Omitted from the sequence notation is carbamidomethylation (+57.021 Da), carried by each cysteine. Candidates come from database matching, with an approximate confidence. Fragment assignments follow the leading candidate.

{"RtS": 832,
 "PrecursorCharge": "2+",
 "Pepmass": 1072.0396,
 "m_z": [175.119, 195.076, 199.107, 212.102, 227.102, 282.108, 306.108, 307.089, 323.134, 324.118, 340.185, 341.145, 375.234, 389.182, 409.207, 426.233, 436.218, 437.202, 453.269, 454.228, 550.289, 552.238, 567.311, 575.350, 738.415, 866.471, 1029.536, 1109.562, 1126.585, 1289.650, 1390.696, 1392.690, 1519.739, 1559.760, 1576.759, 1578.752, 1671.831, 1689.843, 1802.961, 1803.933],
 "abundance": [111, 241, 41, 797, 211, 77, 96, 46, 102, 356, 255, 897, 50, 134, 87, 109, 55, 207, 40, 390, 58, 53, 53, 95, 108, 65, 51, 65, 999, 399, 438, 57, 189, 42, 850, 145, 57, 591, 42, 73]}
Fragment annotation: y1 175.12, b2-NH3 195.08, PE-CO internal 199.11, b2 212.10, PE internal 227.10, b3-H2O 323.13, b3-NH3 324.12, PEI internal 340.19, b3 341.15, y3 375.23, PYQ internal 389.18, a4 426.23, b4-H2O 436.22, b4-NH3 437.20, PEII internal 453.27, b4 454.23, b5-NH3 550.29, b5 567.31, y5 575.35, y6 738.42, y7 866.47, y8 1029.54, y9-NH3 1109.56, y9 1126.59, y10 1289.65, y11 1390.70, y12 1519.74, y13 1576.76, y14-H2O 1671.83, y14 1689.84
Shortlist:
  NPEIIGETYPYQYSLSIR, high
Bonds covered: 14 of 17
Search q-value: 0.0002

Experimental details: The protease used was trypsin. MS/MS acquired on Orbitrap Fusion Lumos.